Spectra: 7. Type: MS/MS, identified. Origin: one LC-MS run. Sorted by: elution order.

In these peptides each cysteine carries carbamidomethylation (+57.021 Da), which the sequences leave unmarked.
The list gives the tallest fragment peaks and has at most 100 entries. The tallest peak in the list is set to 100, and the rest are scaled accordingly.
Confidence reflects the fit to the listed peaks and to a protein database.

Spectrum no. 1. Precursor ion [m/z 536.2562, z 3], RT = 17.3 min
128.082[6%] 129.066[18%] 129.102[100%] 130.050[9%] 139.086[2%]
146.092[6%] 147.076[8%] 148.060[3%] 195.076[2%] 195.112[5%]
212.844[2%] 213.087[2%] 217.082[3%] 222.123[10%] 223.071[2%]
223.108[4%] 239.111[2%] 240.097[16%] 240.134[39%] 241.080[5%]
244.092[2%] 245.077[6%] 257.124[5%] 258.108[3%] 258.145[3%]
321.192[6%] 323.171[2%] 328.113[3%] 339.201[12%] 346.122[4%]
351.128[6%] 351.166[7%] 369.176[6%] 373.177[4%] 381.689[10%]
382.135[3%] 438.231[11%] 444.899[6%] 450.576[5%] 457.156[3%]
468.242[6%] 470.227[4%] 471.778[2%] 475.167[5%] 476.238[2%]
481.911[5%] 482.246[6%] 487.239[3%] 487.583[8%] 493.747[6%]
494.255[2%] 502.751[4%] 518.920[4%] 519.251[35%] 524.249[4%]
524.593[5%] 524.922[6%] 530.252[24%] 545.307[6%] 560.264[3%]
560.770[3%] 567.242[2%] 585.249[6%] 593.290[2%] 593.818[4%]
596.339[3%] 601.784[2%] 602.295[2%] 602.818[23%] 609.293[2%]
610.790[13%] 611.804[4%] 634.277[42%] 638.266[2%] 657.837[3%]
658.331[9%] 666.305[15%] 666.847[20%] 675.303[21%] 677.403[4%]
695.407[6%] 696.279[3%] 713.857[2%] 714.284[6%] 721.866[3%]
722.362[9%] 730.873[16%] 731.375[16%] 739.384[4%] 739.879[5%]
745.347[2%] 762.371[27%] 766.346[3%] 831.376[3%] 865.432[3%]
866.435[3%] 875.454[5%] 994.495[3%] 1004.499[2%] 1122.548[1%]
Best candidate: EKQ(+0.98)TDEIKDTRNE
How sure: near certain
Runners-up: -
Precursor neutral mass: 1605.747 Da
Annotation: {"148.060": "y1", "519.251": "y4", "634.277": "y5", "762.371": "y6", "381.689": "y6(2+)", "875.454": "y7", "438.231": "y7(2+)", "1004.499": "y8", "502.751": "y8(2+)", "560.264": "y9(2+)", "610.790": "y10(2+)", "675.303": "y11(2+)", "258.145": "b2", "487.239": "b8(2+)", "130.050": "y1-H2O", "244.092": "y2-H2O", "245.077": "y2-NH3", "745.347": "y6-NH3", "373.177": "y6-NH3(2+)", "493.747": "y8-H2O(2+)", "601.784": "y10-H2O(2+)", "666.305": "y11-H2O(2+)", "240.134": "b2-H2O", "369.176": "b3-H2O", "470.227": "b4-H2O", "585.249": "b5-H2O", "714.284": "b6-H2O", "530.252": "prec-H2O(3+)", "328.113": "Q(+0.98)TD-H2O internal", "346.122": "Q(+0.98)TD internal", "475.167": "Q(+0.98)TDE internal", "560.770": "y9(2+) iso1"}

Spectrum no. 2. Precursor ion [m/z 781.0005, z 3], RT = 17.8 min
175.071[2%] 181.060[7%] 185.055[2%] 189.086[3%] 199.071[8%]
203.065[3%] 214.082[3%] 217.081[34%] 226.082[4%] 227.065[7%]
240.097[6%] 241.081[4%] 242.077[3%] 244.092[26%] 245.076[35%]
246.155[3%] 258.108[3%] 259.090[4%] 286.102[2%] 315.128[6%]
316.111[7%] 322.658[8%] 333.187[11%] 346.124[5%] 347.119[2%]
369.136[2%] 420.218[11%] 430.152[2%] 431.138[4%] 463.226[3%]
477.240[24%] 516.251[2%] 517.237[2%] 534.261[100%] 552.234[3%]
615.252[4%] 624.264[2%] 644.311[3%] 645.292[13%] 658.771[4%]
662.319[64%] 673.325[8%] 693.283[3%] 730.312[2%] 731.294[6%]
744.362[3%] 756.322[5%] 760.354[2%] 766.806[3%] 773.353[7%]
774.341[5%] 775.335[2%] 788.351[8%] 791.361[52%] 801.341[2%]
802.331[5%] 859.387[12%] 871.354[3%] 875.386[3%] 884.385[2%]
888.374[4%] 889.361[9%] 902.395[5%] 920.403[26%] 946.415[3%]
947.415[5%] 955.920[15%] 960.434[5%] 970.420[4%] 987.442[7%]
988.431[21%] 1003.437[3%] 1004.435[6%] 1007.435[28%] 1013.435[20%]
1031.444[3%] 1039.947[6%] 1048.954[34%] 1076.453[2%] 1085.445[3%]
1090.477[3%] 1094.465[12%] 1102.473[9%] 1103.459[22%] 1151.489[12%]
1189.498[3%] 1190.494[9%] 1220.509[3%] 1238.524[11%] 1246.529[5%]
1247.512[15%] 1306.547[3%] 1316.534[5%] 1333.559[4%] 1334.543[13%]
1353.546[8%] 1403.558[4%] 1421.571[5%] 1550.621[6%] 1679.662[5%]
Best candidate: DQ(+0.98)ADGSRASVDSGSSEEQGGSSRA
How sure: very likely
Runners-up: -
Precursor neutral mass: 2339.980 Da
Annotation: {"246.155": "y2", "333.187": "y3", "420.218": "y4", "477.240": "y5", "534.261": "y6", "662.319": "y7", "791.361": "y8", "920.403": "y9", "1007.435": "y10", "1094.465": "y11", "1151.489": "y12", "1238.524": "y13", "1353.546": "y14", "955.920": "y20(2+)", "1013.435": "y21(2+)", "1048.954": "y22(2+)", "245.076": "b2", "316.111": "b3", "431.138": "b4", "731.294": "b7", "802.331": "b8", "889.361": "b9", "988.431": "b10", "1103.459": "b11", "552.234": "b11(2+)", "1190.494": "b12", "1247.512": "b13", "624.264": "b13(2+)", "1334.543": "b14", "1421.571": "b15", "1550.621": "b16", "1679.662": "b17", "516.251": "y6-H2O", "517.237": "y6-NH3", "644.311": "y7-H2O", "645.292": "y7-NH3", "322.658": "y7-H2O(2+)", "773.353": "y8-H2O", "774.341": "y8-NH3", "902.395": "y9-H2O", "1076.453": "y11-H2O", "1220.509": "y13-H2O", "875.386": "y18-NH3(2+)", "947.415": "y20-NH3(2+)", "1004.435": "y21-H2O(2+)", "1039.947": "y22-H2O(2+)", "227.065": "b2-H2O", "871.354": "b9-H2O", "970.420": "b10-H2O", "1085.445": "b11-H2O", "615.252": "b13-H2O(2+)", "1316.534": "b14-H2O", "658.771": "b14-H2O(2+)", "1403.558": "b15-H2O", "766.806": "b16-H2O(2+)", "217.081": "a2", "960.434": "a10", "1306.547": "a14", "175.071": "SS internal", "185.055": "DS-H2O internal", "203.065": "DS internal", "240.097": "EQ-H2O internal", "241.081": "EE-H2O internal", "244.092": "ADG internal", "258.108": "EQ internal", "259.090": "EE internal", "315.128": "EQG internal", "346.124": "SEE internal", "347.119": "DSGS internal"}

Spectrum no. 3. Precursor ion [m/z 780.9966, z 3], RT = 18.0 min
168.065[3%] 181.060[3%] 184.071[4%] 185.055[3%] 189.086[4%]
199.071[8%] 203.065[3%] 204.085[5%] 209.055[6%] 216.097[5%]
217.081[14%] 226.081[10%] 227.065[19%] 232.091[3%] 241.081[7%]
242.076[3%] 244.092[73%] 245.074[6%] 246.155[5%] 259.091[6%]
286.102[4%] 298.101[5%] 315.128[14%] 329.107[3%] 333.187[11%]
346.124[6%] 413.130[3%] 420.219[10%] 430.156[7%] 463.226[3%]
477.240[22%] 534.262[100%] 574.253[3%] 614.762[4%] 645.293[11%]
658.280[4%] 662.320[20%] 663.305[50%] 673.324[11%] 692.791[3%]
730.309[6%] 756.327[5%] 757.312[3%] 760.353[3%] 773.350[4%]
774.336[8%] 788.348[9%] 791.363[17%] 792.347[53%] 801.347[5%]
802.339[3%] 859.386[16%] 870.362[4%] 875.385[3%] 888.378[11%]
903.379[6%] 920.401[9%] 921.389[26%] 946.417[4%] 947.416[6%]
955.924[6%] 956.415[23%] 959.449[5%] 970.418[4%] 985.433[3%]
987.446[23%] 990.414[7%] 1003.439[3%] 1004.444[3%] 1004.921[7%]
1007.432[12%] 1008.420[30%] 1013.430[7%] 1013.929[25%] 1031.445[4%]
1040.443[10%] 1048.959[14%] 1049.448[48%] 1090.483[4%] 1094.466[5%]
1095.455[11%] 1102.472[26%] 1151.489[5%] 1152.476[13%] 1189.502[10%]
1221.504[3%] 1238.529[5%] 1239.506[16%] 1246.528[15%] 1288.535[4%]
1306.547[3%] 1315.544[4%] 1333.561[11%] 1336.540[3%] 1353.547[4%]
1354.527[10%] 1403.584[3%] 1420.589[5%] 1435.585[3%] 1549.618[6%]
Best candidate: DQADGSRASVDSGSSEEQ(+0.98)GGSSRA
How sure: near certain
Runners-up: -
Precursor neutral mass: 2339.968 Da
Annotation: {"246.155": "y2", "333.187": "y3", "420.219": "y4", "477.240": "y5", "534.262": "y6", "663.305": "y7", "792.347": "y8", "921.389": "y9", "1008.420": "y10", "1095.455": "y11", "1152.476": "y12", "1239.506": "y13", "1354.527": "y14", "956.415": "y20(2+)", "1013.929": "y21(2+)", "1049.448": "y22(2+)", "244.092": "b2", "315.128": "b3", "430.156": "b4", "730.309": "b7", "801.347": "b8", "888.378": "b9", "987.446": "b10", "1102.472": "b11", "1189.502": "b12", "1246.528": "b13", "1333.561": "b14", "1420.589": "b15", "1549.618": "b16", "645.293": "y7-H2O", "774.336": "y8-H2O", "903.379": "y9-H2O", "990.414": "y10-H2O", "1221.504": "y13-H2O", "1435.585": "y15-H2O", "875.385": "y18-H2O(2+)", "947.416": "y20-H2O(2+)", "1040.443": "y22-H2O(2+)", "226.081": "b2-H2O", "227.065": "b2-NH3", "298.101": "b3-NH3", "413.130": "b4-NH3", "870.362": "b9-H2O", "970.418": "b10-NH3", "614.762": "b13-H2O(2+)", "1315.544": "b14-H2O", "658.280": "b14-H2O(2+)", "216.097": "a2", "773.350": "a8", "959.449": "a10", "185.055": "DS-H2O internal", "189.086": "SE-CO internal", "199.071": "SE-H2O internal", "203.065": "DS internal", "217.081": "SE internal", "232.091": "SGS internal", "241.081": "EE-H2O internal", "259.091": "EE internal", "346.124": "SEE internal"}

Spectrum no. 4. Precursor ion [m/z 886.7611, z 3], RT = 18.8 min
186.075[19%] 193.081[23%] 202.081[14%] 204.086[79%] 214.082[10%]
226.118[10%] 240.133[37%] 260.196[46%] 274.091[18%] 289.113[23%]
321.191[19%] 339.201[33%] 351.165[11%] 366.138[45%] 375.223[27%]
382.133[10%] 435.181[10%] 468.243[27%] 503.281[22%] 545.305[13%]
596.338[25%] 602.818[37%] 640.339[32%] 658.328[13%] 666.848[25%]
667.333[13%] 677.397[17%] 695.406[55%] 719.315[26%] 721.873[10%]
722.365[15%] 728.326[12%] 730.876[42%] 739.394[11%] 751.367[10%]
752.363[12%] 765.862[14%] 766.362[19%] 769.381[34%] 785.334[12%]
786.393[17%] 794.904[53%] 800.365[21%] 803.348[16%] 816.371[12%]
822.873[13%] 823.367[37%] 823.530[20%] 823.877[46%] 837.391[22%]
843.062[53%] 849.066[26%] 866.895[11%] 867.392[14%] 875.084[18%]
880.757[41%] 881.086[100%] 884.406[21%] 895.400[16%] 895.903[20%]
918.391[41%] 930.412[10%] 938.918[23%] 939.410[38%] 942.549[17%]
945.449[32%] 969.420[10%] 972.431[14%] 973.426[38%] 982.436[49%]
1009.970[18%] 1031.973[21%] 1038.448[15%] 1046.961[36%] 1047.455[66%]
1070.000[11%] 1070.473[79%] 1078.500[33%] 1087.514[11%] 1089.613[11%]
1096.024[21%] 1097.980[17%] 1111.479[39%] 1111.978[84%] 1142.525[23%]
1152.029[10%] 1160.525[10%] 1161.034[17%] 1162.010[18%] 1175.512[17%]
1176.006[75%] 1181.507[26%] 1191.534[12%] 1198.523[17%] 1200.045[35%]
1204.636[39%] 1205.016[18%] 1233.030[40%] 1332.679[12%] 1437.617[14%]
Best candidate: (-17.03)-QKVEKVKHEDQQQGEDEHQDKI
How sure: near certain
Runners-up: -
Precursor neutral mass: 2657.261 Da
Annotation: {"260.196": "y2", "375.223": "y3", "503.281": "y4", "640.339": "y5", "769.381": "y6", "884.406": "y7", "1070.473": "y9", "1198.523": "y10", "785.334": "y13(2+)", "918.391": "y15(2+)", "982.436": "y16(2+)", "1031.973": "y17(2+)", "1096.024": "y18(2+)", "240.133": "b2", "339.201": "b3", "468.243": "b4", "596.338": "b5", "695.406": "b6", "545.305": "b9(2+)", "1204.636": "b10", "602.818": "b10(2+)", "1332.679": "b11", "666.848": "b11(2+)", "730.876": "b12(2+)", "794.904": "b13(2+)", "945.449": "b16(2+)", "1009.970": "b17(2+)", "1078.500": "b18(2+)", "1142.525": "b19(2+)", "1200.045": "b20(2+)", "751.367": "y6-H2O", "1181.507": "y10-NH3", "1437.617": "y12-NH3", "719.315": "y12-NH3(2+)", "973.426": "y16-H2O(2+)", "1087.514": "y18-NH3(2+)", "1152.029": "y19-NH3(2+)", "321.191": "b3-H2O", "677.397": "b6-H2O", "942.549": "b8-H2O", "658.328": "b11-NH3(2+)", "721.873": "b12-H2O(2+)", "722.365": "b12-NH3(2+)", "786.393": "b13-NH3(2+)", "1191.534": "b20-NH3(2+)", "880.757": "prec-H2O(3+)", "881.086": "prec-NH3(3+)", "382.133": "HED internal"}

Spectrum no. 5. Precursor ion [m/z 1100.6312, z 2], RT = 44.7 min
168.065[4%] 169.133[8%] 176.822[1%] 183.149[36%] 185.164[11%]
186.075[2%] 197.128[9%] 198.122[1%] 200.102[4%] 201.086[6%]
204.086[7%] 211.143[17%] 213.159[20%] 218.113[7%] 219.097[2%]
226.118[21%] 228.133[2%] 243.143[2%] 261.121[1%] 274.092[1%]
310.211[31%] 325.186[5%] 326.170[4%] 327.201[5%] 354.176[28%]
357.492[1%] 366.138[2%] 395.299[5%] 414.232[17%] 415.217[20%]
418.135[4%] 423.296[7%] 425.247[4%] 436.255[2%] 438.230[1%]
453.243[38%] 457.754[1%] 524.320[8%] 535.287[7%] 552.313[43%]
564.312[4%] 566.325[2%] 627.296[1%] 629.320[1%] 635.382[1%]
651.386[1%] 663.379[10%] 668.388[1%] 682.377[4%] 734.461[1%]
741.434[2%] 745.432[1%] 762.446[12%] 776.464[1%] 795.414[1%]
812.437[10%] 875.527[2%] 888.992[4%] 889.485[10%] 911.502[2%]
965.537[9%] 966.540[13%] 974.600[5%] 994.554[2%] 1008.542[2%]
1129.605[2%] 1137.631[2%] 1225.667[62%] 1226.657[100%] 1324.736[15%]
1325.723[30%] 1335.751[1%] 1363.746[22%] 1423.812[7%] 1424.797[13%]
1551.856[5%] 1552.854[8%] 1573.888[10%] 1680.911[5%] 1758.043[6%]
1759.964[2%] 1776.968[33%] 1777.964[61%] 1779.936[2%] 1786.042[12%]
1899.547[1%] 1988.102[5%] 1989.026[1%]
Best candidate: VLPIPQQVVPYPQRAVPVQ(+0.98)A
How sure: very likely
Runners-up: VLPIPQQVVPYPQ(+0.98)RAVPVQA - long shot
The doubt is over which residue is modified.
Precursor neutral mass: 2199.248 Da
Annotation (top candidate): {"219.097": "y2", "415.217": "y4", "741.434": "y7", "966.540": "y9", "1129.605": "y10", "1226.657": "y11", "1325.723": "y12", "1424.797": "y13", "1552.854": "y14", "1680.911": "y15", "1777.964": "y16", "889.485": "y16(2+)", "1988.102": "y18", "994.554": "y18(2+)", "213.159": "b2", "310.211": "b3", "423.296": "b4", "776.464": "b7", "875.527": "b8", "974.600": "b9", "1786.042": "b16", "201.086": "y2-H2O", "185.164": "a2", "395.299": "a4", "1758.043": "a16", "326.170": "PVQ(+0.98) internal", "327.201": "QVV internal", "354.176": "PQQ internal", "436.255": "PIPQ internal", "453.243": "PQQV internal", "552.313": "PQQVV internal", "564.312": "PIPQQ internal", "663.379": "PIPQQV internal"}

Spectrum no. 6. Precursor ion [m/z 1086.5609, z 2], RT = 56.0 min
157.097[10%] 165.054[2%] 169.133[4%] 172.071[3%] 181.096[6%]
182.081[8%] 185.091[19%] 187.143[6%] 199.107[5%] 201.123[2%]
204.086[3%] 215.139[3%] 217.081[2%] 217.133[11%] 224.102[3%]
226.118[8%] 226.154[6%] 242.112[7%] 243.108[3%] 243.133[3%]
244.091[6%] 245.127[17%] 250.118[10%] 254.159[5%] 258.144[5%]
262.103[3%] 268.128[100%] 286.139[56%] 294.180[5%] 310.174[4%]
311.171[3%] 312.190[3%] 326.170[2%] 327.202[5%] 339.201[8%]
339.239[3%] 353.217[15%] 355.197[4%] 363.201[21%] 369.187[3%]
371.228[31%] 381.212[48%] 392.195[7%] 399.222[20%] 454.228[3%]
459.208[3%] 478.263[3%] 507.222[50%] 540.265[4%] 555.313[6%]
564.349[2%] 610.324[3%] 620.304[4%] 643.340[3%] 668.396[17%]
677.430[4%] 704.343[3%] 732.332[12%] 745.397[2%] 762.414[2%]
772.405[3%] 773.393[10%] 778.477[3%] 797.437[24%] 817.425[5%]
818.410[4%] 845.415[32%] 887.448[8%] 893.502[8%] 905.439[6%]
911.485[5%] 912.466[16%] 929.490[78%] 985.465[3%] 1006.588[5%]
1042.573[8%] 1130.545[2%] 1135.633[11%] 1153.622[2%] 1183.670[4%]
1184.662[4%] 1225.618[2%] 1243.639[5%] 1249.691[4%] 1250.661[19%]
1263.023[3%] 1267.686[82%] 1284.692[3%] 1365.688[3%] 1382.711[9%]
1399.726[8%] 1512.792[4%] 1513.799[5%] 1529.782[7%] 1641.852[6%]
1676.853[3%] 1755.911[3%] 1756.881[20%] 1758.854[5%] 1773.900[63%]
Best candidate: SPTIPFFDPQIPKLTDLEN
How sure: near certain
Runners-up: -
Precursor neutral mass: 2171.107 Da
Annotation: {"262.103": "y2", "704.343": "y6", "929.490": "y8", "1042.573": "y9", "1267.686": "y11", "1382.711": "y12", "1529.782": "y13", "1676.853": "y14", "1773.900": "y15", "887.448": "y15(2+)", "185.091": "b2", "286.139": "b3", "399.222": "b4", "643.340": "b6", "905.439": "b8", "1130.545": "b10", "1243.639": "b11", "244.091": "y2-H2O", "911.485": "y8-H2O", "912.466": "y8-NH3", "1250.661": "y11-NH3", "1365.688": "y12-NH3", "1756.881": "y15-NH3", "268.128": "b3-H2O", "381.212": "b4-H2O", "478.263": "b5-H2O", "772.405": "b7-H2O", "1225.618": "b11-H2O", "157.097": "a2", "258.144": "a3", "371.228": "a4", "181.096": "PT-H2O internal", "187.143": "TI-CO internal", "199.107": "PT internal", "215.139": "TI internal", "217.081": "TD internal", "217.133": "PF-CO internal", "226.118": "PQ internal", "226.154": "PK internal", "243.133": "LE internal", "245.127": "PF internal", "294.180": "PTI-H2O internal", "312.190": "PTI internal", "339.201": "PQI internal", "339.239": "IPK internal", "392.195": "PFF internal", "454.228": "DPQI internal", "459.208": "TDLE internal", "507.222": "PFFD internal", "555.313": "PKLTD internal", "564.349": "PQIPK internal", "668.396": "PKLTDL internal", "677.430": "PQIPKL internal", "732.332": "PFFDPQ internal"}

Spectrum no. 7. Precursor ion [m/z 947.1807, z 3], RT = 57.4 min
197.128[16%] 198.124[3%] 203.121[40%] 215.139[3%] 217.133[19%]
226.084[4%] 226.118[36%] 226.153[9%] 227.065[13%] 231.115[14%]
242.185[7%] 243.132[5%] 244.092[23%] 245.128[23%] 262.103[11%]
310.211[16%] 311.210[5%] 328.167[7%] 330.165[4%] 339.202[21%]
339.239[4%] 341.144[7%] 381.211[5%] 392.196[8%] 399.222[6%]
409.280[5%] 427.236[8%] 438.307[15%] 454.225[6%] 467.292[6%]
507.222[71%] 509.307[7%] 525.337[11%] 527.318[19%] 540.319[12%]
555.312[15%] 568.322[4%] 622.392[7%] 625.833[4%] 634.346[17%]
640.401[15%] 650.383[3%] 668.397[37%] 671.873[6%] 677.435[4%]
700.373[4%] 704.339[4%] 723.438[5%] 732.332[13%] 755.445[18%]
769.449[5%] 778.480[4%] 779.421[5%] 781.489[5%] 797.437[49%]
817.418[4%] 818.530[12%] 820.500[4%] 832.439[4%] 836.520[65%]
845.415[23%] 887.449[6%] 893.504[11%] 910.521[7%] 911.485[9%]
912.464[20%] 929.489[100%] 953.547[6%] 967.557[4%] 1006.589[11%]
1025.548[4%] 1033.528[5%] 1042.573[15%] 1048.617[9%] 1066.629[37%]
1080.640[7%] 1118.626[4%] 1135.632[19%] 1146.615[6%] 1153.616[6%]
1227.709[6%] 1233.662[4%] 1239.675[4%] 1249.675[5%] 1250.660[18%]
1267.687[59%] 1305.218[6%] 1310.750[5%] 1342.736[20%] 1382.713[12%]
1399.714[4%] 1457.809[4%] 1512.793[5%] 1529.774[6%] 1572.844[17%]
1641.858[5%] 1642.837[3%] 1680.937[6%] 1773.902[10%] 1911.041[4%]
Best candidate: VMPVLKSPTIPFFDPQIPKLTDLEN
How sure: near certain
Runners-up: -
Precursor neutral mass: 2838.520 Da
Annotation: {"262.103": "y2", "704.339": "y6", "832.439": "y7", "929.489": "y8", "1042.573": "y9", "1267.687": "y11", "634.346": "y11(2+)", "1382.713": "y12", "1529.774": "y13", "1773.902": "y15", "887.449": "y15(2+)", "1305.218": "y23(2+)", "231.115": "b2", "328.167": "b3", "427.236": "b4", "540.319": "b5", "755.445": "b7", "953.547": "b9", "1066.629": "b10", "1310.750": "b12", "1457.809": "b13", "1572.844": "b14", "1911.041": "b17", "244.092": "y2-H2O", "911.485": "y8-H2O", "912.464": "y8-NH3", "1025.548": "y9-NH3", "1153.616": "y10-NH3", "1249.675": "y11-H2O", "1250.660": "y11-NH3", "625.833": "y11-NH3(2+)", "1048.617": "b10-H2O", "203.121": "a2", "310.211": "PVL internal", "330.165": "LTD internal", "339.202": "PQI internal", "339.239": "IPK internal", "341.144": "DPQ internal", "392.196": "PFF internal", "399.222": "SPTI internal", "438.307": "PVLK internal", "454.225": "DPQI internal", "507.222": "PFFD internal", "525.337": "PVLKS internal", "555.312": "PKLTD internal", "622.392": "PVLKSP internal", "668.397": "PKLTDL internal", "677.435": "PQIPKL internal", "732.332": "PFFDPQ internal"}

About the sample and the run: The sample material stems from Homo sapiens. Spectra were acquired by HCD fragmentation.